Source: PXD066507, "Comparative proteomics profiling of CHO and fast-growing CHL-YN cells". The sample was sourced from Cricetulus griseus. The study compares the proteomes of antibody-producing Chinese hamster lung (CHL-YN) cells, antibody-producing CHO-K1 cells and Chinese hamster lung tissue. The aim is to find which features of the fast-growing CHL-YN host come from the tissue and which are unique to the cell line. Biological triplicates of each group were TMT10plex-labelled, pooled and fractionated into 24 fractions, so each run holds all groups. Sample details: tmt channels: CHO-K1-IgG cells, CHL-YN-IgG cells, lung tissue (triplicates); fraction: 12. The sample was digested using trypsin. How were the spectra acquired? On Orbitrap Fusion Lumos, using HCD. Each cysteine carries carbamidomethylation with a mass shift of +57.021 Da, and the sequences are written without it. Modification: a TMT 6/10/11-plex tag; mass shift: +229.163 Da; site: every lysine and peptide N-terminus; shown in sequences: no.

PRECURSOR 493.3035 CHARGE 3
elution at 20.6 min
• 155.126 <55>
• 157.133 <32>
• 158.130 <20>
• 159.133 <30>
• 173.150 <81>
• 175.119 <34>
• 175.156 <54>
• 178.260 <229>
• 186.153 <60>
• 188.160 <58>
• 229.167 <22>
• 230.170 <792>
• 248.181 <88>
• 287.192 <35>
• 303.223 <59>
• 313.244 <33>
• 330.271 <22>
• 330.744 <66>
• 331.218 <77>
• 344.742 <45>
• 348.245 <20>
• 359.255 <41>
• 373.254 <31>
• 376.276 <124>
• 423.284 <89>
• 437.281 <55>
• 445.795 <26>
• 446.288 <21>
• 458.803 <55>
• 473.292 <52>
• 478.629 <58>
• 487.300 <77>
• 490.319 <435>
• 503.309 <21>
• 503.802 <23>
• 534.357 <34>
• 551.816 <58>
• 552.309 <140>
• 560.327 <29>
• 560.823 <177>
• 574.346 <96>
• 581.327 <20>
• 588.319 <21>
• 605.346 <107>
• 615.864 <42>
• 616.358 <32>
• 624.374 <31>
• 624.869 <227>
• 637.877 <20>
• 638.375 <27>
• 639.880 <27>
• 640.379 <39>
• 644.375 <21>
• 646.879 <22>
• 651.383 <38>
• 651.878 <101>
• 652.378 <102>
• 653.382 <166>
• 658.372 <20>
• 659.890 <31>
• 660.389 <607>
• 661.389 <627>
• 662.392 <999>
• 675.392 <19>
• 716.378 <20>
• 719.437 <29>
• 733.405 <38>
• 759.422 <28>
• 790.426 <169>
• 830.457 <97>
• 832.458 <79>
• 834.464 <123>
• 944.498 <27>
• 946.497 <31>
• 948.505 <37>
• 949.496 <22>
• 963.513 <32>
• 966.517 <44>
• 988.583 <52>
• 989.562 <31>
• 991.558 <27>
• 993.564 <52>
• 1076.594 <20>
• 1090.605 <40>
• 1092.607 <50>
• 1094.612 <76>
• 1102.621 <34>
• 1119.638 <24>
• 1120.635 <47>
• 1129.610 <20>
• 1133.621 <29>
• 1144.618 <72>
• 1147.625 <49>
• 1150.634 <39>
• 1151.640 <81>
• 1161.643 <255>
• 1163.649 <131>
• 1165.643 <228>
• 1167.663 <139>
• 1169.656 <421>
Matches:
1. TKGQDNK: secure
Modifications: only the fixed ones
Elemental formula: C55[13C]12H115N14[15N]3O19
Theoretical neutral mass: 1476.8869 Da
Error: +1.2 ppm
Intensity explained: 24%
Cleavages seen: 6 of 6
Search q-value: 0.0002
Order taken from the database: none
Assigned peaks: 376.276 y1 +K; 490.319 y2 +N; 605.346 y3 +D; 733.405 y4 +Q; 790.426 y5 +G; 574.346 y6^2 +K; 331.218 b1 +T; 344.742 b2^2 +K; 373.254 b3^2 +G; 437.281 b4^2 +Q; 988.583 b5 +D; 1102.621 b6 +N; 551.816 b6^2; 473.292 y2-NH3; 588.319 y3-NH3; 716.378 y4-NH3; 303.223 a1; 487.300 precursor-H2O^3; 230.170 tag ion